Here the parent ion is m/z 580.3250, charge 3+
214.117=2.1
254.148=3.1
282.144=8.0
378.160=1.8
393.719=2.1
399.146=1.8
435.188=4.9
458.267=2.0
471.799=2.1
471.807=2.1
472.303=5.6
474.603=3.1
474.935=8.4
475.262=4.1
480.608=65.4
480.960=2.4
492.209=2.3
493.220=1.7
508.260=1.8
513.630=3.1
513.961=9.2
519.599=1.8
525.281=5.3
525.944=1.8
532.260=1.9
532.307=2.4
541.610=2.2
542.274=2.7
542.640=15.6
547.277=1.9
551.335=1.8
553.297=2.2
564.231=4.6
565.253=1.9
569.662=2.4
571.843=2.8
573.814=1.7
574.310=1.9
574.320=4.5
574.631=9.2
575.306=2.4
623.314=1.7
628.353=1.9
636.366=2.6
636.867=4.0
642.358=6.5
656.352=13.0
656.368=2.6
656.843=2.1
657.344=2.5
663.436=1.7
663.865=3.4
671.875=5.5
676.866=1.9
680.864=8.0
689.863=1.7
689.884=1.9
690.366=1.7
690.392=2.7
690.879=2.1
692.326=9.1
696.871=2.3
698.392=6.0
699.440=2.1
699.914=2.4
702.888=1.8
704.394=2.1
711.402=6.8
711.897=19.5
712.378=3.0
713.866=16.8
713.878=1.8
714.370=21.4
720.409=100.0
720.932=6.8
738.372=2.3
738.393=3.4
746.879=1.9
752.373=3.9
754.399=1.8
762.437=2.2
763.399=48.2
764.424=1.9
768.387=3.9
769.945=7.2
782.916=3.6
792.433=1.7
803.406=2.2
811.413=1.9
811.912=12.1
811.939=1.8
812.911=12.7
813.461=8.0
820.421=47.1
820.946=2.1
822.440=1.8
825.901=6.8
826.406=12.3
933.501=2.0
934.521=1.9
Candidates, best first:
* [+42.0106]-ASVPAEAETRQRLLR	99%
Modifications: acetylation on the N-terminus
Monoisotopic mass: 1737.9486 Da
Precursor mass error: +2.6 ppm
Intensity explained: 38%
Bonds covered: 8 of 14
From protein: Small G protein signaling modulator 1 (Sgsm1, Q8BPQ7)
Residues: 2-16
Protein's organism: Mus musculus
Observed mass: 1737.953 Da
Fragment matches: y_7++ 471.799; y_9++ +AE 571.843; y_10++ +E 636.366; y_11++ +A 671.875; y_12++ +P 720.409; y_12+++ 480.608; y_13++ +V 769.945; y_13+++ 513.630; y_14++ +S 813.461; y_14+++ 542.640; b_14++ 782.916; y_12-H2O++ 711.402; y_12-NH3++ 711.897; b_3-H2O 282.144; prec-H2O+++ 574.320; y_10++ iso1 636.867

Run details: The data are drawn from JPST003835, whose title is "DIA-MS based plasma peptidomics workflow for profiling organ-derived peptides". The sample derives from Mus musculus. The sample: material: cerebellum; extract: endogenous peptide extract. The spectra come from peptides that were not subjected to protease digestion. Spectra from timsTOF HT.